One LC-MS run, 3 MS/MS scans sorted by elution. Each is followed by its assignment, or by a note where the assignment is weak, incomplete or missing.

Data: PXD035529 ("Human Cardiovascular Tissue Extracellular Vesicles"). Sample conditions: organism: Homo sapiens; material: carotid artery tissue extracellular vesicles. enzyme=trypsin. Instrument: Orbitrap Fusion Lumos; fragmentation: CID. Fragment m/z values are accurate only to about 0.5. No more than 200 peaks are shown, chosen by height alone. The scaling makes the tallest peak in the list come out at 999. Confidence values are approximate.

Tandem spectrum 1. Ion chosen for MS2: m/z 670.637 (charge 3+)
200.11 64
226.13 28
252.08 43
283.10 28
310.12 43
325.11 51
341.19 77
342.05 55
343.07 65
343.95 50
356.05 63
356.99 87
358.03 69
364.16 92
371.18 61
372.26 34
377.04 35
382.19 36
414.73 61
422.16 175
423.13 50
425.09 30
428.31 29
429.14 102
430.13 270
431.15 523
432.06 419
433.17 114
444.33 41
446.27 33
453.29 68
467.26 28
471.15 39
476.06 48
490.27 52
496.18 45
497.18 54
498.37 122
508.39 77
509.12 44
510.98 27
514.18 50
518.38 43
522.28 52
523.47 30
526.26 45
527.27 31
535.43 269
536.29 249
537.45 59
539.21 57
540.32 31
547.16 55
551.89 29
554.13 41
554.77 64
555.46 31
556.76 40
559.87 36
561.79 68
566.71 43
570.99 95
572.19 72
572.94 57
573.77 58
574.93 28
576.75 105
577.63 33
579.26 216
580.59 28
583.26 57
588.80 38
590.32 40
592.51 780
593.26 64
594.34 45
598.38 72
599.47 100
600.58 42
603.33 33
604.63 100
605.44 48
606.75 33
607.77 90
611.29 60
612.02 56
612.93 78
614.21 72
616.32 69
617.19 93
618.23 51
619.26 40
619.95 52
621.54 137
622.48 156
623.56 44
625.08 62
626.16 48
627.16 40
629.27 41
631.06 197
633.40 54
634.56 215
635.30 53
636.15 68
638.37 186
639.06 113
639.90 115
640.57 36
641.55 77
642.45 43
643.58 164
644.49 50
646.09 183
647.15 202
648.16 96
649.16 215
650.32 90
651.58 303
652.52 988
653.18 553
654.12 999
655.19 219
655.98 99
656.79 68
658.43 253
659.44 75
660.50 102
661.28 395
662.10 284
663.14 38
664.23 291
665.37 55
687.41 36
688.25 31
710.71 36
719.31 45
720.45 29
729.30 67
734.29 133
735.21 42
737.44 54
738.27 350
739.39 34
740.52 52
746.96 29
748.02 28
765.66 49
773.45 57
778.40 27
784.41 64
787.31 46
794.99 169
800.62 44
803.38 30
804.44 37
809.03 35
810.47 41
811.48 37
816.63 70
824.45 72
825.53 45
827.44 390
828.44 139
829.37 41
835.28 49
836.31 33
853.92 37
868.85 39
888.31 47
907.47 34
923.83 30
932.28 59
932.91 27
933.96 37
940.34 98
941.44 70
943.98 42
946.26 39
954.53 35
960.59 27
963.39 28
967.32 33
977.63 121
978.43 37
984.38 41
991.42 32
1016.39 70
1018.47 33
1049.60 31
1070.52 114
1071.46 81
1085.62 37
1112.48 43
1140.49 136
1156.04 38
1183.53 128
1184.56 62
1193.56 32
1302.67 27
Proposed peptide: M(diox)AQPAHASDEIYEIM(ox)QK - 80%; or something else - 20%
Interpreted peaks: 422.16: y3, 423.13: y3 isotope, 535.43: y4 or y8++, 592.51: b11++, 664.23: y5, 665.37: y5 isotope, 738.27: b13++, 794.99: b14++, 827.44: y6, 828.44: y6 isotope, 940.34: y7, 1070.52: b10, 1071.46: b10 isotope, 1183.53: b11

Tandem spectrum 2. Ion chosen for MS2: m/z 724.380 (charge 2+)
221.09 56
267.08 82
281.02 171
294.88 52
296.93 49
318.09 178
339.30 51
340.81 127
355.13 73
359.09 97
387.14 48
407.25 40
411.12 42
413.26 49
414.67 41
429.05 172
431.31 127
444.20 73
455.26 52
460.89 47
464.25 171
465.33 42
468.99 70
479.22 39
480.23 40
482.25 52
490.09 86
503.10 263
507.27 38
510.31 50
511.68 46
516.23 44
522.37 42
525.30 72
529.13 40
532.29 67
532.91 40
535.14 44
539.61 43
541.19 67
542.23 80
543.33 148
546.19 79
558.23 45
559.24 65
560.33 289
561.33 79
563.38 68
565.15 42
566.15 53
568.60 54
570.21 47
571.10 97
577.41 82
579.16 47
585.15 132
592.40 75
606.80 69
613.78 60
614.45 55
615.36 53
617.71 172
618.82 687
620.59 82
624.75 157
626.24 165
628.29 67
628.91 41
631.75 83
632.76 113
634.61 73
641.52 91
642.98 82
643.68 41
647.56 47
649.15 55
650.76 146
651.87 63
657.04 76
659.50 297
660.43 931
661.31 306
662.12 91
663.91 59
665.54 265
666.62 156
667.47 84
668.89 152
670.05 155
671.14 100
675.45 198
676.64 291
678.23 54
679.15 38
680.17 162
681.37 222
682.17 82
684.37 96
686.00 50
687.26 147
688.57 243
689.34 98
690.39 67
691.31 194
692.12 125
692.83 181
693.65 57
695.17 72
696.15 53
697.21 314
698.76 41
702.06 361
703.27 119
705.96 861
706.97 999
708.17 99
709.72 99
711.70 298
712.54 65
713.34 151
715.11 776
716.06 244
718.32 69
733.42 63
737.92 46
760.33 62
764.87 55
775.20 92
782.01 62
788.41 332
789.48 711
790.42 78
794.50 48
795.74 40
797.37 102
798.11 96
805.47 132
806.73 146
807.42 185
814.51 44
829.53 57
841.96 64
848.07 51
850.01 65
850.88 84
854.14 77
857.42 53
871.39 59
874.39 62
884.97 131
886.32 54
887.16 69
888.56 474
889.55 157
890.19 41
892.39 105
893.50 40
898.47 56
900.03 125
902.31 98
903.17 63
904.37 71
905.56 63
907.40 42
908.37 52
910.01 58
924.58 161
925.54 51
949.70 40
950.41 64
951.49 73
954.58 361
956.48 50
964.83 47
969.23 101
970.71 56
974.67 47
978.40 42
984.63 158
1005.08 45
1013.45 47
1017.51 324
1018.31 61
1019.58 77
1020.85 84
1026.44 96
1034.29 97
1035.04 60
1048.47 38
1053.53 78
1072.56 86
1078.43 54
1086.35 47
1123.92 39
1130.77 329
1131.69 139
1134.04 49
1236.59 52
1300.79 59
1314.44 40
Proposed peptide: VW(diox)LEVEPVGM(ox)LK - 90%
Intensity explained: 26%
Bonds covered: 8 of 11
Stretches of unproven order: V1-W2, M10-K12
Interpreted peaks: 318.09: b2, 407.25: y3, 413.26: b3-H2O, 431.31: b3, 464.25: y4, 465.33: y4 isotope, 532.29: a4, 560.33: b4, 561.33: b4 isotope, 563.38: y5, 659.50: b5, 660.43: y6, 661.31: y6 isotope, 715.11: prec-H2O++, 788.41: b6, 789.48: y7, 790.42: y7 isotope, 888.56: y8, 889.55: y8 isotope, 984.63: b8, 1017.51: y9, 1018.31: y9 isotope, 1130.77: y10, 1131.69: y10 isotope

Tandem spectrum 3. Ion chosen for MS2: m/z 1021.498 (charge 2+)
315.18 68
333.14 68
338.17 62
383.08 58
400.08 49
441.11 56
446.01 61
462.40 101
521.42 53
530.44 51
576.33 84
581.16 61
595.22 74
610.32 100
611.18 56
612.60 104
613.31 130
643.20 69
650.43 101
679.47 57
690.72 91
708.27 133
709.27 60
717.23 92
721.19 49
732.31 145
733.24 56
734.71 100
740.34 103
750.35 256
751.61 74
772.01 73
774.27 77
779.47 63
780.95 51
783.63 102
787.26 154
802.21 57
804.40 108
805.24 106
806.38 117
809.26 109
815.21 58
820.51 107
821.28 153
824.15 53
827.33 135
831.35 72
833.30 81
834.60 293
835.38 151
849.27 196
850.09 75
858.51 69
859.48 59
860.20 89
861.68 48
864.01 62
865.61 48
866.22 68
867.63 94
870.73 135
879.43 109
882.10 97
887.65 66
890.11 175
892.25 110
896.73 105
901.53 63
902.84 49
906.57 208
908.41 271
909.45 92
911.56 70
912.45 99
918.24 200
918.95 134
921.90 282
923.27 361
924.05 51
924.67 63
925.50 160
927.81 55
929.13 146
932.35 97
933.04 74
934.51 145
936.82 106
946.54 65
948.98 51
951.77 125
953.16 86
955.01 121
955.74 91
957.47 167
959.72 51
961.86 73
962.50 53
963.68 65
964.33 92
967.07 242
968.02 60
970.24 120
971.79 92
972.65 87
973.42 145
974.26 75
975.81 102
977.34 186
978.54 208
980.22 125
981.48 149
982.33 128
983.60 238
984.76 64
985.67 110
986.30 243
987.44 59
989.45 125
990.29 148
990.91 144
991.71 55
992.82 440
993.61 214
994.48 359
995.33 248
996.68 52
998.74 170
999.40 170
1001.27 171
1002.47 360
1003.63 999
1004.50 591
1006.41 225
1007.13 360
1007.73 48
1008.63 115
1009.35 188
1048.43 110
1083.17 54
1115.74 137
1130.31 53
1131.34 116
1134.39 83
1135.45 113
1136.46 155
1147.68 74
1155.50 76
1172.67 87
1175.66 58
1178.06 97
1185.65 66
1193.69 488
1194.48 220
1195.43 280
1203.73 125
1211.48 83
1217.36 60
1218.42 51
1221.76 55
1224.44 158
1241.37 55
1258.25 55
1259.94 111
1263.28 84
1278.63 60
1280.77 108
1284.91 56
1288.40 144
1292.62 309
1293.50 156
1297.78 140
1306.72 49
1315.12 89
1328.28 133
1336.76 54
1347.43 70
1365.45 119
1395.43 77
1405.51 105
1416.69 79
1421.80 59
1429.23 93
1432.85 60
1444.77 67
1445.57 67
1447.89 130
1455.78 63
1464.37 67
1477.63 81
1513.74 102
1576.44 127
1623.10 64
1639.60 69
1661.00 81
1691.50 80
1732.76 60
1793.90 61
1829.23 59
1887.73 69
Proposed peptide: APVDFGYVGIDSILEQM(diox)R - 85%; or something else - 15%
Intensity explained: 16%
Bonds covered: 11 of 17
Stretches of unproven order: A1-D4, I10-D11, E15-Q16, M17-R18
Interpreted peaks: 338.17: y2, 383.08: b4, 530.44: b5, 595.22: y4, 708.27: y5, 709.27: y5 isotope, 732.31: b7-H2O, 733.24: b7-H2O isotope, 750.35: b7, 804.40: y6-NH3, 821.28: y6 or a8, 831.35: b8-H2O, 849.27: b8, 850.09: b8 isotope, 906.57: b9, 908.41: y7, 909.45: y7 isotope, 1006.41: y8-NH3, 1134.39: b11, 1136.46: y9, 1175.66: y10-H2O, 1193.69: y10, 1221.76: b12, 1292.62: y11, 1293.50: y11 isotope, 1447.89: b14, 1455.78: y12